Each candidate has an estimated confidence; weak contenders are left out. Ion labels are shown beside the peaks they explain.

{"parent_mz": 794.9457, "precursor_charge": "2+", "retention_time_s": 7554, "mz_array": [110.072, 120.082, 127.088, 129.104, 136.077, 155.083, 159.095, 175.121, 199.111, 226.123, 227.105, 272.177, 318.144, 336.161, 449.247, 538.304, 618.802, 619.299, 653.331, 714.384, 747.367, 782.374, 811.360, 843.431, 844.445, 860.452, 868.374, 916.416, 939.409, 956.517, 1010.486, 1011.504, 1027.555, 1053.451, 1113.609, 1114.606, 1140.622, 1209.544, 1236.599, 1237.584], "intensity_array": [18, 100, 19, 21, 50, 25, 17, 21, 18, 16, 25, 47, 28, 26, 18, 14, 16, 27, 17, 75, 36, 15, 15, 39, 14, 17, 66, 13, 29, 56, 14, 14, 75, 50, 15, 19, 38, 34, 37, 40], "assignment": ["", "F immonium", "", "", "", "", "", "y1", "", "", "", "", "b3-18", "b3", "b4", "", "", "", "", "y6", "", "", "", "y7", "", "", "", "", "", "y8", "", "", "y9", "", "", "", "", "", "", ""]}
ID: TSFLLALEPELEAR
Estimated confidence: high
Precursor error: +16.4 ppm
Matched intensity: 35%
Cleavages seen: 7 of 13
Residues whose order the peaks leave open: T1-F3, P9-A13

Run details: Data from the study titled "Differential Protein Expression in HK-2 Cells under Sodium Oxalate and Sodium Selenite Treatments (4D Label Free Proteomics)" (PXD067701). Taxonomy: Homo sapiens. Sample conditions: strain: HK-2; material: cells; treatment: sodium oxalate. The digest was prepared with trypsin. Instrument = Q Exactive; fragmentation = HCD.